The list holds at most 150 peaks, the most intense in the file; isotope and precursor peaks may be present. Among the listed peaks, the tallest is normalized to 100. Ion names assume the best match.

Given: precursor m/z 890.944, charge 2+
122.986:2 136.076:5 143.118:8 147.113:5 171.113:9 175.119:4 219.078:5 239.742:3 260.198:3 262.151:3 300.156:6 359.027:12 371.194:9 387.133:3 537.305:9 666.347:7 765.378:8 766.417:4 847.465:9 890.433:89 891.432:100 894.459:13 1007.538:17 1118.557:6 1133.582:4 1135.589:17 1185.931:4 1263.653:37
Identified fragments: 147.113 y1, 260.198 y2, 537.305 y5, 666.347 y6, 894.459 y8, 1007.538 y9, 1135.589 y10, 1263.653 y12, 171.113 b2, 300.156 b3, 371.194 b4, 1118.557 y10-NH3, 143.118 a2, 219.078 int. AM(+15.99), 136.076 imm. Y
What it could be:
- GLEAM(+15.99)GAQIEVEGGYIK (confidence 99%)
PTMs: oxidation on M5 | Elemental formula: C77H125N19O27S | Calculated monoisotopic mass: 1779.8713 Da | Intensity explained: 39% | Bond coverage: 11 of 16 | Protein's organism: Pseudomonas aeruginosa | Observed mass: 1779.873 Da | Order taken from the database: G1-L2, G6-A7, E10-V11, G13-Y15

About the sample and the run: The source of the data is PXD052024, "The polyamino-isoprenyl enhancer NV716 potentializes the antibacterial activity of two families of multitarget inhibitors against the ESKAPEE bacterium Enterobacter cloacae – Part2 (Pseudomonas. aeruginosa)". Source organism: Pseudomonas aeruginosa BWHPSA046. The sample: strain: PAO1; material: total cell lysate; extract: streptavidin enrichment of desthiobiotin-clicked proteins. Proteolytic enzyme: trypsin. The instrument was Q Exactive Plus. The peak lists were processed by MaxQuant, which moves fragments of known charge to their 1+ m/z.